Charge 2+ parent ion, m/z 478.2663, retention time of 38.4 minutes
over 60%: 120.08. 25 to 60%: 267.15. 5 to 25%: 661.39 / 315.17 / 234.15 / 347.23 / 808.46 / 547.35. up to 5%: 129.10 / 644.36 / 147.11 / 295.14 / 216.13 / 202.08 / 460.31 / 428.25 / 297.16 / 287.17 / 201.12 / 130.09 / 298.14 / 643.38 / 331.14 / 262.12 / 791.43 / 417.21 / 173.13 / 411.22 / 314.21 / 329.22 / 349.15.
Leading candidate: FFNSLLSK
Probability: 99%
Modifications: none; Mass error: +0.6 ppm; Share of listed intensity explained: 97%; Bonds covered: 7 of 7; Measured neutral mass: 954.518 Da; Stretches of unproven order: none
Peaks accounted for: 120.08 is imm F, 129.10 is y1-18, 130.09 is y1-17, 147.11 is y1, 173.13 is internal SL-28, 201.12 is internal SL, 202.08 is internal NS, 216.13 is y2-18, 234.15 is y2, 262.12 is internal FN, 267.15 is a2, 295.14 is b2, 297.16 is internal NSL-18, 314.21 is internal SLL, 315.17 is internal NSL, 329.22 is y3-18, 331.14 is internal FNS-18, 347.23 is y3, 349.15 is internal FNS, 428.25 is internal NSLL, 460.31 is y4, 547.35 is y5, 643.38 is y6-18, 644.36 is y6-17, 661.39 is y6, 791.43 is y7-17, 808.46 is y7

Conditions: Organism of origin: Homo sapiens. These are HCD spectra.